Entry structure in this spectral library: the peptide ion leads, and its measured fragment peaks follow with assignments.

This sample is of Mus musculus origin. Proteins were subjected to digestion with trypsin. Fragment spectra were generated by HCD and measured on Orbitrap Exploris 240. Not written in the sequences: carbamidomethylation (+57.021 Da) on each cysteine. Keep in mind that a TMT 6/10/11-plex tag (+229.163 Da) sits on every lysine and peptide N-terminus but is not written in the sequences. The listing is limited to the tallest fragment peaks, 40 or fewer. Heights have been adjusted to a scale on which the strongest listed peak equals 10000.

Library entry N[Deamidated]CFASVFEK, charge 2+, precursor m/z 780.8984
120.0791;566 "imm(F)"
173.1470;503
176.1569;488
186.1500;464
188.1568;840
230.1664;8140 "whole tag"
248.1767;2837
273.2079;2135
315.2543;470
343.2490;474
345.1917;10000 "b1"
376.2700;3198 "y1"
379.1374;418 "internal-CFA"
505.2204;1798 "b2"
505.3104;1963 "y2"
575.3628;457
624.2922;1356 "a3"
652.2867;1523 "b3"
652.3766;3972 "y3"
695.3264;997 "a4"
723.3213;1965 "b4"
749.4611;1075
751.4430;1298 "y4"
792.3420;875 "b5-H2O"
810.3518;3198 "b5"
838.4732;2059 "y5"
881.4244;1011 "a6"
891.4091;758 "b6-H2O"
909.4179;1920 "b6"
909.5076;1229 "y6"
1028.4896;412 "a7"
1056.4830;1149 "b7"
1056.5747;956 "y7"
1185.5249;1024 "b8"
1203.5366;449
1216.6030;4045 "y8"
1331.6271;1065
1402.6646;1467
1403.6635;2365
1406.6720;1426
Estimated confidence: near certain

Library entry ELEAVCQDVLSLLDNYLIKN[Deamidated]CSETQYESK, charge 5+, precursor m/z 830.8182
133.0411;2107 "imm(C(cam))"
136.0736;1951 "imm(Y)"
201.1203;825 "internal-LS"
228.1079;694
230.0733;561 "internal-DN"
230.1665;1808 "whole tag"
244.0892;1115 "internal-QD"
289.0918;1069 "internal-CQ"
343.1558;779 "internal-QDV"
376.2693;1449 "y1"
386.2543;454
387.0907;1032
393.1344;586 "internal-DNY"
404.1169;3262 "internal-CQD"
463.3004;4048 "y2"
472.2899;601 "b2"
473.2848;756 "internal-KN[Deamidated]"
503.1843;822 "internal-VCQD"
506.2154;500 "internal-LDNY"
574.3318;543 "y3-H2O"
584.4247;574 "internal-LIK"
587.7751;586
592.3410;3809 "y3"
601.3294;2964 "b3"
644.3707;506 "a4"
672.3653;6567 "b4"
743.4370;631 "a5"
755.4007;4092 "y4"
771.4317;10000 "b5"
883.4575;785 "y5"
916.9411;1116 "y11++"
931.4595;2146 "b6"
973.4829;1072 "y12++"
984.5029;552 "y6"
1030.0270;819 "y13++"
1174.5408;2135 "b8"
1200.5754;464 "y8"
1226.5873;782
1360.6042;688 "y9"
1475.6299;513 "y10"
Estimated confidence: near certain